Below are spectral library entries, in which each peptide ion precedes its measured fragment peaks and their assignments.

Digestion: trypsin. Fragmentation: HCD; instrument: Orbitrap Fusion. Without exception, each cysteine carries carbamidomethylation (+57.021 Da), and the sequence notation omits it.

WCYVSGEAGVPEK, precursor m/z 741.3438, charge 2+
[120.081, 3%] [129.102, 7%] [y1-H2O] [130.065, 4%] [132.081, 4%]
[133.086, 5%] [136.076, 9%] [immonium Y] [147.113, 8%] [y1] [149.045, 9%]
[159.092, 49%] [immonium W] [167.055, 16%] [170.060, 12%] [173.491, 16%]
[183.149, 5%] [204.113, 11%] [211.144, 6%] [221.084, 4%]
[225.043, 6%] [227.103, 12%] [PE internal] [228.113, 5%] [239.082, 3%]
[239.095, 11%] [247.090, 8%] [256.108, 8%] [276.155, 5%] [y2]
[281.051, 10%] [285.010, 4%] [296.106, 5%] [CY-CO internal] [299.062, 68%]
[302.096, 10%] [319.122, 20%] [a2] [324.101, 5%] [CY internal] [330.091, 9%]
[341.018, 6%] [344.976, 8%] [347.117, 43%] [b2] [347.171, 10%]
[355.070, 9%] [355.197, 5%] [y3-H2O] [359.029, 35%] [373.208, 100%] [y3]
[402.145, 5%] [415.037, 19%] [419.172, 16%] [423.169, 4%] [CYV internal]
[429.089, 6%] [448.132, 3%] [472.276, 4%] [y4] [473.233, 4%]
[476.127, 4%] [483.219, 4%] [501.230, 8%] [510.181, 17%] [b3]
[529.298, 10%] [y5] [547.826, 4%] [600.336, 7%] [y6] [664.294, 6%]
[706.375, 4%] [763.362, 7%] [786.399, 17%] [y8] [857.484, 3%]
[873.430, 44%] [y9] [972.498, 28%] [y10] [1135.562, 38%] [y11] [1295.593, 10%] [y12]
How sure: 99%